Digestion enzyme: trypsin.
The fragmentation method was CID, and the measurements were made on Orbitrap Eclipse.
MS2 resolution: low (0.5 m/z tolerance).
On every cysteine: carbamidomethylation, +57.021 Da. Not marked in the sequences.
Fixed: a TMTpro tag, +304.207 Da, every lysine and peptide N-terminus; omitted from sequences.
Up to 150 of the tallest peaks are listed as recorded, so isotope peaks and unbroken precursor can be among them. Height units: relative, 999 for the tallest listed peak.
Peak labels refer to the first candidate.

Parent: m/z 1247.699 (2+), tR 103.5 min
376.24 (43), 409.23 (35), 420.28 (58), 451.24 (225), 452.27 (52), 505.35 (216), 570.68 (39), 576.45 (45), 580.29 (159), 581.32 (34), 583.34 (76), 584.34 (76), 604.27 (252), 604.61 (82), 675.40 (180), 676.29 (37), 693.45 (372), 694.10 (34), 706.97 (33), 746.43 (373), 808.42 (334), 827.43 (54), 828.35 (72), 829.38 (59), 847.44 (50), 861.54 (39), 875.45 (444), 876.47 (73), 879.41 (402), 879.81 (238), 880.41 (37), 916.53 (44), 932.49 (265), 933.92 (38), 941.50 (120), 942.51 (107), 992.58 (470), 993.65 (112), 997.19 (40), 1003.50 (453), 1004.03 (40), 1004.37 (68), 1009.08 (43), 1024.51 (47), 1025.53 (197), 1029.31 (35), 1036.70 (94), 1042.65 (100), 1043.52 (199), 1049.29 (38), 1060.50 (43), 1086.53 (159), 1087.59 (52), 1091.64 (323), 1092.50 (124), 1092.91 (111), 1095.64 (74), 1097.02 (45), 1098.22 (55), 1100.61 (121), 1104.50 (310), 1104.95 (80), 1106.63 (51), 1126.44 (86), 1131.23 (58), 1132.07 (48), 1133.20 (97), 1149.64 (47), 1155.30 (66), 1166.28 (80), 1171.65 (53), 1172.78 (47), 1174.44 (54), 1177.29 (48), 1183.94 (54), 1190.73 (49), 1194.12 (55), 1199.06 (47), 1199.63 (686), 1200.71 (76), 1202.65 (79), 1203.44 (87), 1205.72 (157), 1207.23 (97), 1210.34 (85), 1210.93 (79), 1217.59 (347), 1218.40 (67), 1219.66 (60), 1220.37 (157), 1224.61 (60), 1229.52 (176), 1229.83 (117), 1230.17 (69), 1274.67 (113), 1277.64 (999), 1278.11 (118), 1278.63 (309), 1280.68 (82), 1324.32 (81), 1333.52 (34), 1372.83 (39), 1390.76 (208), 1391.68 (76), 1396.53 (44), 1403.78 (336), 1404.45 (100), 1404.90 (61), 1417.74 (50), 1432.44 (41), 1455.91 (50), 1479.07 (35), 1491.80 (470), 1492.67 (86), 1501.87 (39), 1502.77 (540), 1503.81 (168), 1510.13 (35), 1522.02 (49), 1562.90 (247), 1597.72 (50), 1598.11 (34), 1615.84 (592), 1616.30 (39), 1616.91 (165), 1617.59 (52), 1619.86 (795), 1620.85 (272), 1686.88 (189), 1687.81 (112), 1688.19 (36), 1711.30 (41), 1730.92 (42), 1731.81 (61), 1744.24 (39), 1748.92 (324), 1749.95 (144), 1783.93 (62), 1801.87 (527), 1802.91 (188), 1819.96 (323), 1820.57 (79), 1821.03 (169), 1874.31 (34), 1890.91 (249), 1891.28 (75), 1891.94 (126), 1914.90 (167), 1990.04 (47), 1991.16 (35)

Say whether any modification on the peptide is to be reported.
No modification to report.

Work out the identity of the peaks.
376.24 = b1; 451.24 = y1; 452.27 = y1 13C; 505.35 = b2; 576.45 = a3; 580.29 = y2; 581.32 = y2 13C; 604.27 = b3; 675.40 = b4; 693.45 = y3; 746.43 = b5; 808.42 = y4; 847.44 = a6; 861.54 = y5-H2O; 875.45 = b6; 876.47 = b6 13C; 879.41 = y5; 932.49 = b7; 992.58 = y6; 993.65 = y6 13C; 1003.50 = b8; 1086.53 = b9-H2O; 1087.59 = b9-H2O 13C; 1091.64 = y7; 1092.50 = y7 13C; 1104.50 = b9; 1199.63 = b10-H2O; 1200.71 = b10-H2O 13C; 1202.65 = y8-H2O; 1217.59 = b10; 1218.40 = b10 13C; 1274.67 = b11; 1277.64 = y9; 1372.83 = y10-H2O; 1390.76 = y10; 1391.68 = y10 13C; 1403.78 = b12; 1491.80 = y11; 1492.67 = y11 13C; 1502.77 = b13; 1503.81 = b13 13C; 1562.90 = y12; 1615.84 = b14; 1619.86 = y13; 1620.85 = y13 13C; 1686.88 = b15; 1687.81 = b15 13C; 1730.92 = y14-H2O; 1731.81 = y14-NH3; 1748.92 = y14; 1749.95 = y14 13C; 1783.93 = b16-H2O; 1801.87 = b16; 1819.96 = y15; 1890.91 = y16; 1914.90 = b17; 1990.04 = y17; 1991.16 = y17 13C

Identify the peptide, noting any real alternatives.
1. AEVAAEGATLGEVIADLEK, probability 0.99

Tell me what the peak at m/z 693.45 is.
m/z 693.45 corresponds to y3, i.e. the last 3 residues (LEK), charge 1+.